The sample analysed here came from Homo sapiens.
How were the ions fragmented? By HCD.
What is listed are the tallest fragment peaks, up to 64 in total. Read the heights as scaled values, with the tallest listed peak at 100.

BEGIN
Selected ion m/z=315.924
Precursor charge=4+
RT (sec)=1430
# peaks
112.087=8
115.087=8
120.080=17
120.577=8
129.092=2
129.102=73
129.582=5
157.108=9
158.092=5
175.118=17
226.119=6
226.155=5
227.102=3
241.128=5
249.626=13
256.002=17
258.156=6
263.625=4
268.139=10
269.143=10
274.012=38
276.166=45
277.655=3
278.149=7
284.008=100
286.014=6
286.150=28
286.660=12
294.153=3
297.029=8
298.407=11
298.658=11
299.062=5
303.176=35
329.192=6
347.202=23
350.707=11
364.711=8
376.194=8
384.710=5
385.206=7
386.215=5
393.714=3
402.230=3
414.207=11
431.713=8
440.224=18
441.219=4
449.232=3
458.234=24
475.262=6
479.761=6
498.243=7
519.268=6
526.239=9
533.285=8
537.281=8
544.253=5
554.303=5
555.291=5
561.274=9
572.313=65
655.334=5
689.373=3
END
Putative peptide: REQFKPQATR, 0.99
Mods: none
Molecular formula: C54H89N19O16
Calculated mass: 1259.6735 Da
Bond coverage: 8 of 9
Source protein: UPF0193 protein EVG1 (C22orf23, Q9BZE7)
Precursor neutral mass: 1259.667 Da
Stretches of unproven order: R1-E2
Fragment annotation: {"112.087": "Imm-R-NH3", "120.080": "Imm-F", "129.582": "y2-H2O++", "157.108": "y1-H2O+", "158.092": "y1-NH3+", "175.118": "y1+", "226.119": "int. PQ", "226.155": "int. KP", "258.156": "a2+", "268.139": "b2-H2O+", "276.166": "y2+", "277.655": "y5-H2O++", "278.149": "y5-NH3++", "286.150": "b2+", "286.660": "y5++", "329.192": "y3-H2O+", "347.202": "y3+", "350.707": "y6++", "384.710": "b6-H2O++", "386.215": "a3+", "393.714": "b6++", "414.207": "b3+", "449.232": "b7-NH3++", "458.234": "y4-NH3+", "475.262": "y4+", "479.761": "y8-NH3++", "533.285": "a4+", "544.253": "b4-NH3+", "554.303": "y5-H2O+", "555.291": "y5-NH3+", "561.274": "b4+", "572.313": "y5+", "689.373": "b5+"}